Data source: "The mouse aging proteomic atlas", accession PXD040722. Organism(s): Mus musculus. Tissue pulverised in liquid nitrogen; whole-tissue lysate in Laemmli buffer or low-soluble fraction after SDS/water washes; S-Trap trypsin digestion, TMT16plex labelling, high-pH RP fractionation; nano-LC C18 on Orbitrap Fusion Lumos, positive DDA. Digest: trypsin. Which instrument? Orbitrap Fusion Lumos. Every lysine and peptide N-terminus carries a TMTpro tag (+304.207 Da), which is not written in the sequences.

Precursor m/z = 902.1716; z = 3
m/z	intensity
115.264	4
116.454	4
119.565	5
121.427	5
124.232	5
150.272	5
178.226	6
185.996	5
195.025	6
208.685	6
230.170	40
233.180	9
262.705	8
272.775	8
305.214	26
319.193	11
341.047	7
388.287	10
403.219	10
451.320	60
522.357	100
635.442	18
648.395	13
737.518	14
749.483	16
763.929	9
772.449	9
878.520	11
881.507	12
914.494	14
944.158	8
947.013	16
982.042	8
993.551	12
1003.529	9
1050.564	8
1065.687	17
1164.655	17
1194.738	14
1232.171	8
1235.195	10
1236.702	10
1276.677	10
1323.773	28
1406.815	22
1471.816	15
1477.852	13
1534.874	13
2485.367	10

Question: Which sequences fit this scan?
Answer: KNLTEEM(+15.99)AGLDENIAK
Confidence in the match: confident

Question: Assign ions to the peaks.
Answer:
mz,ion
305.21,tag ion
451.32,y(1)
522.36,y(2)
635.44,y(3)
737.52,b(1)
749.48,y(4)
878.52,y(5)
993.55,y(6)
1065.69,b(4)
1194.74,b(5)
1323.77,b(6)
1406.82,b(7)-CH4SO
1477.85,b(8)-CH4SO
1534.87,b(9)-CH4SO

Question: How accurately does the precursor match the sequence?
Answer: The m/z calculates to 902.1718, so the error is -0.2 ppm.

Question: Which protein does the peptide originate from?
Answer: Myosin-4 (Myh4, Q5SX39), residues 980 to 995 (other genes whose proteins hold it: 1).

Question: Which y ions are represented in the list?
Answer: y1, y2, y3, y4, y5 and y6.